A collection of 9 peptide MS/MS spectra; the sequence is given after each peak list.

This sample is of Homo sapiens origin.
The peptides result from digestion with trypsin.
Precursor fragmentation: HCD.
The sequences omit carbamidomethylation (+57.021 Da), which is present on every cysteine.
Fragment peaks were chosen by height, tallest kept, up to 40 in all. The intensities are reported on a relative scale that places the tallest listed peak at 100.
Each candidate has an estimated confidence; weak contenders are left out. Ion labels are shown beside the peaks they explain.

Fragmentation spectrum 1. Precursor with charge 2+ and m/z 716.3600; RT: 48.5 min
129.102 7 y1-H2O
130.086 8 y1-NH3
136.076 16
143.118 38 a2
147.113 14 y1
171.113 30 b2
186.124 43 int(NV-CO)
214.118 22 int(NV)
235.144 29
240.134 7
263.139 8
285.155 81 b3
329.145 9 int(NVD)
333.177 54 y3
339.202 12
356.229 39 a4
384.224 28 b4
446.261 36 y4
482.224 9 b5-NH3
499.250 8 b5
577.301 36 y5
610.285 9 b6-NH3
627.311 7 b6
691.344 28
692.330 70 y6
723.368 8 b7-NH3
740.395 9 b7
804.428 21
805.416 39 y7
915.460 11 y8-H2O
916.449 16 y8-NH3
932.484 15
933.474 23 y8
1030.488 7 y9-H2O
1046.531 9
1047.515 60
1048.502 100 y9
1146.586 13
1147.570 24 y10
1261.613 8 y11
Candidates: {"GLNVDQLN[Deamidated]MLGEK": "very strong, 99%"}

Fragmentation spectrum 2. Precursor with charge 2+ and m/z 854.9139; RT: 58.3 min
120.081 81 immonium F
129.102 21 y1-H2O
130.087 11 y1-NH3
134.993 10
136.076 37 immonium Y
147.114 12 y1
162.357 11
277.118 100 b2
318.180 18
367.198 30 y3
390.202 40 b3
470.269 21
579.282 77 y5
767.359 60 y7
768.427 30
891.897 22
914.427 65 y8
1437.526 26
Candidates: {"FELYQIFSTPDYGK at M+1": "strong, 85%"}

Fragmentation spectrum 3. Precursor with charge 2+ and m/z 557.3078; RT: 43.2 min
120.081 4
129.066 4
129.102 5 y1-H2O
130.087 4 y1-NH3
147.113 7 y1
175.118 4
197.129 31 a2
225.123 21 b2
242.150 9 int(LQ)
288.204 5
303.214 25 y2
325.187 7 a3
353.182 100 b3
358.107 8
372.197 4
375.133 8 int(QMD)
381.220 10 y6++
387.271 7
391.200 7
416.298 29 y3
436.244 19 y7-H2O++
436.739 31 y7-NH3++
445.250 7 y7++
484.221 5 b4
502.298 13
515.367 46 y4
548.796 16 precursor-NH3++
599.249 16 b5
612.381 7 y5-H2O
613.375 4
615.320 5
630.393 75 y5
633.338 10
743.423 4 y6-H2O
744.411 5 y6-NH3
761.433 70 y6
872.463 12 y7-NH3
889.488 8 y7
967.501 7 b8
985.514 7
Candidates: {"[Gln->pyro-Glu]-QLQMDVIRK": "very strong, 99%"}

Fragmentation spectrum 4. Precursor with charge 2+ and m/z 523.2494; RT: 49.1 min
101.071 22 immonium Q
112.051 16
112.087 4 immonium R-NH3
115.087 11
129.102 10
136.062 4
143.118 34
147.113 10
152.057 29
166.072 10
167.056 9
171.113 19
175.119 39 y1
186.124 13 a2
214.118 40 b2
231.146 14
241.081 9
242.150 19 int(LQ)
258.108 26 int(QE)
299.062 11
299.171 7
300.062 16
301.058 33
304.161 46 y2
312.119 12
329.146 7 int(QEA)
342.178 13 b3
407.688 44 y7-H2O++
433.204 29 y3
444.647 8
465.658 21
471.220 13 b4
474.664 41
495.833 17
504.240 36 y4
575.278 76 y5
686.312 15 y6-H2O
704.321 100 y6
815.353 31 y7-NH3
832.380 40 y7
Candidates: {"[Carbamyl]-GLQEAAEER": "very strong, 99%"}

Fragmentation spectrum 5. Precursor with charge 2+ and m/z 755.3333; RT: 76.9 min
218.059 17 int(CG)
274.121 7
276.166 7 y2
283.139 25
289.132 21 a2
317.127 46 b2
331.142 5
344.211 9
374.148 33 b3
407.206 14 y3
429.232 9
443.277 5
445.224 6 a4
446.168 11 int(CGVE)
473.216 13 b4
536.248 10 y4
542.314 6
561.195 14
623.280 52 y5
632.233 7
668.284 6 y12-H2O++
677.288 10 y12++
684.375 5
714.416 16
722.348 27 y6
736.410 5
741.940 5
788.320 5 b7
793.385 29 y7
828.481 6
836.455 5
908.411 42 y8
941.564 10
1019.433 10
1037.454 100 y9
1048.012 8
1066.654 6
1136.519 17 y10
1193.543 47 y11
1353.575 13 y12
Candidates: {"[Carbamyl]-ICGVEDAVSEMTR": "very strong, 99%"}

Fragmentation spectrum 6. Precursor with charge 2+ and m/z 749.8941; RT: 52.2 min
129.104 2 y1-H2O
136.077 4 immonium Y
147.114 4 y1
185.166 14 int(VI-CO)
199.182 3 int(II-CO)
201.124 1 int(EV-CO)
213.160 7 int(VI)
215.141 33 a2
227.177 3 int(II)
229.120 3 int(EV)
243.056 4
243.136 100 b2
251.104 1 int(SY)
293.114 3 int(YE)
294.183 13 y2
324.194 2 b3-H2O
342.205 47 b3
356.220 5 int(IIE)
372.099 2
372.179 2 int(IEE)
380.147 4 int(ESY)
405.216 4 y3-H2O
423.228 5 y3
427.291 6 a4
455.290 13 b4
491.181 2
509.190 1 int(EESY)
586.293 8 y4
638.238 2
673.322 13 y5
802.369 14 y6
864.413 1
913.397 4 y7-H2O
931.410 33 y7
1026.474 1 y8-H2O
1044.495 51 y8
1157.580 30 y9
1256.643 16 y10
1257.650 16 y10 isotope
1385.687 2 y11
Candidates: {"LEVIIEESYEFK": "very strong, 99%"}

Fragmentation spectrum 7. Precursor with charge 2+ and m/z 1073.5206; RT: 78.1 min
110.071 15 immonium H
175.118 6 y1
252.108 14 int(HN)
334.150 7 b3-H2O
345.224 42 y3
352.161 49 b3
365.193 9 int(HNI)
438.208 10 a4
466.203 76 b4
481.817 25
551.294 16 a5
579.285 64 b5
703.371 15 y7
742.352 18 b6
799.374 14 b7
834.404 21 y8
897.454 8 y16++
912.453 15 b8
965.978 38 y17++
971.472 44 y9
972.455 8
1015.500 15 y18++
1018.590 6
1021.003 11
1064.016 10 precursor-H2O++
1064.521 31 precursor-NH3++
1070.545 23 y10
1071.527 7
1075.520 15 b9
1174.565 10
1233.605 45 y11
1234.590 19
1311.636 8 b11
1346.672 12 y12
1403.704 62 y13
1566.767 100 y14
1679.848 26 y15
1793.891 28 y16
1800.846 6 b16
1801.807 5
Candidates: {"DVHNIYGLYVHMATADGLR at M+1": "strong, 90%"}

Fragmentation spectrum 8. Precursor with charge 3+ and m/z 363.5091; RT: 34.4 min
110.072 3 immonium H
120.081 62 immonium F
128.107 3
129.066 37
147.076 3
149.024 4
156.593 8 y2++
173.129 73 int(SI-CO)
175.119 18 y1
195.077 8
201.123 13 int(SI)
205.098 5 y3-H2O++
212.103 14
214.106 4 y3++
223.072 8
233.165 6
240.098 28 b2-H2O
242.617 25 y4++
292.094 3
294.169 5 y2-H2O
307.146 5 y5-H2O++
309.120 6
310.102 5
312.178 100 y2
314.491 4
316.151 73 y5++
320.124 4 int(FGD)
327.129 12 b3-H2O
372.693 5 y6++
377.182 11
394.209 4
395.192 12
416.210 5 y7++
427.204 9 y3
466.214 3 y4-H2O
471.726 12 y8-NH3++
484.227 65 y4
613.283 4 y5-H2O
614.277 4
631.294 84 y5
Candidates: {"EQSIFGDHR": "very strong, 99%"}

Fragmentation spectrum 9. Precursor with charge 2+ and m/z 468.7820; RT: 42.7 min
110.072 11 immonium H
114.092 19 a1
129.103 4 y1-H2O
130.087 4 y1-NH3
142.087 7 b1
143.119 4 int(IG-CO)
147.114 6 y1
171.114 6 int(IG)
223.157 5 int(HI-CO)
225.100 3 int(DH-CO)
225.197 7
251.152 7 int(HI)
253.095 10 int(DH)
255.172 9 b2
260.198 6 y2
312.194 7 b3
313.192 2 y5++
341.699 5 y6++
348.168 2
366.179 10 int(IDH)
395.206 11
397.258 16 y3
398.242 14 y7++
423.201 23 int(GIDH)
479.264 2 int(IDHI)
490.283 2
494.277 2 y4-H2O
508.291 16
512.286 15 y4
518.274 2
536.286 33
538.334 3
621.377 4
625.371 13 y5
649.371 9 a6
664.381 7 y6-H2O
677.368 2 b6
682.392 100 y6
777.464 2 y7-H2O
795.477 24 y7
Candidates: {"[Acetyl]-VIGIDHIK": "very strong, 99%"}